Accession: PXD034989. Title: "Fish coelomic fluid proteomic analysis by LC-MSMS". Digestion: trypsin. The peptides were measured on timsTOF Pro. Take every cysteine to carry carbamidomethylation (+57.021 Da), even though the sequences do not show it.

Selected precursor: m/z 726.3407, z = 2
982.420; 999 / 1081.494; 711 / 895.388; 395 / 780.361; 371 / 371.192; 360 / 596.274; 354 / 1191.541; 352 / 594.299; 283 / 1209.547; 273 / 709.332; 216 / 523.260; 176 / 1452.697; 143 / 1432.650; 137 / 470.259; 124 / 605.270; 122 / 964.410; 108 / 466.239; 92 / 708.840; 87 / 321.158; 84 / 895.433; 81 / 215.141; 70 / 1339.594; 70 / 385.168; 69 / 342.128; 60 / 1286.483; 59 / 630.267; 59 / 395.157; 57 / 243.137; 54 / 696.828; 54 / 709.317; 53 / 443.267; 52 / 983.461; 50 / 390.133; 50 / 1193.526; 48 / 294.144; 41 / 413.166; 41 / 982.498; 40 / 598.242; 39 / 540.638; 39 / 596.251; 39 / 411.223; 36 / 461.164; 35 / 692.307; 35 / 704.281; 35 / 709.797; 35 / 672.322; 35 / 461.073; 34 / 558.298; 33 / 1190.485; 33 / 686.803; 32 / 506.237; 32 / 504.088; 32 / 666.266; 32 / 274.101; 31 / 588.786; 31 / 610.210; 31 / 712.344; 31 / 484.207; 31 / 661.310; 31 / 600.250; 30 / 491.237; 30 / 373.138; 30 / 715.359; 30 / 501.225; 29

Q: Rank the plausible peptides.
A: IEQVSDADAGQYR
Conf.: 99%

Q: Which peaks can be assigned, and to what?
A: 466.239 (y3), 523.260 (y4), 594.299 (y5), 709.332 (y6), 780.361 (y7), 895.388 (y8), 982.420 (y9), 1081.494 (y10), 1209.547 (y11), 605.270 (y11^2), 243.137 (b2), 371.192 (b3), 470.259 (b4), 672.322 (b6), 321.158 (y2-NH3), 506.237 (y4-NH3), 692.307 (y6-NH3), 964.410 (y9-H2O), 1191.541 (y11-H2O), 596.274 (y11-H2O^2), 215.141 (a2), 274.101 (internal-SDA)

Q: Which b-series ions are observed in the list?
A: b2, b3, b4 and b6.

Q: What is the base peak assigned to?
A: The ion y9 accounts for m/z 982.420: the last 9 residues (SDADAGQYR), charge 1+.

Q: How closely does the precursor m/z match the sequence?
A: Calculated m/z 726.3417 implies an error of -1.4 ppm.

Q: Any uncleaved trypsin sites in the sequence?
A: Count: 0.